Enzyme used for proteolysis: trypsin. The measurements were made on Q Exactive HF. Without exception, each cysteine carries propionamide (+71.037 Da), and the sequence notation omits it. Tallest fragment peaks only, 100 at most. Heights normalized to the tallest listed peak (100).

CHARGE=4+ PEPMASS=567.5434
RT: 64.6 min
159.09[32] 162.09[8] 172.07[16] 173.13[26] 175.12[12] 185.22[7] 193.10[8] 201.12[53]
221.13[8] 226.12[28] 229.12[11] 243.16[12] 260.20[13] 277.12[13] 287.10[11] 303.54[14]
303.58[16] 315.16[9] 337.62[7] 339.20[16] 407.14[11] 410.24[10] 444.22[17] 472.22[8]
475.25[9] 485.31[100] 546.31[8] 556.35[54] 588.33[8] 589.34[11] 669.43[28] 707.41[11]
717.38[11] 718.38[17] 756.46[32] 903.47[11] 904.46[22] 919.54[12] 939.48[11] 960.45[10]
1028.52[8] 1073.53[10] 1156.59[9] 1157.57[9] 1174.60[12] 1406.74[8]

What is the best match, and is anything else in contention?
{"GNDQIRFELTCYSLAPQIK": "very strong"}

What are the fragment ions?
172.07 → b2
173.13 → internal SL-CO
201.12 → internal SL
226.12 → internal PQ
243.16 → y4^2
260.20 → y2
277.12 → internal FE
287.10 → b3
339.20 → internal PQI
472.22 → b8-NH3^2
485.31 → y4
556.35 → y5
669.43 → y6
756.46 → y7
919.54 → y8
960.45 → b8
1073.53 → b9
1156.59 → b10-H2O
1157.57 → b10-NH3
1174.60 → b10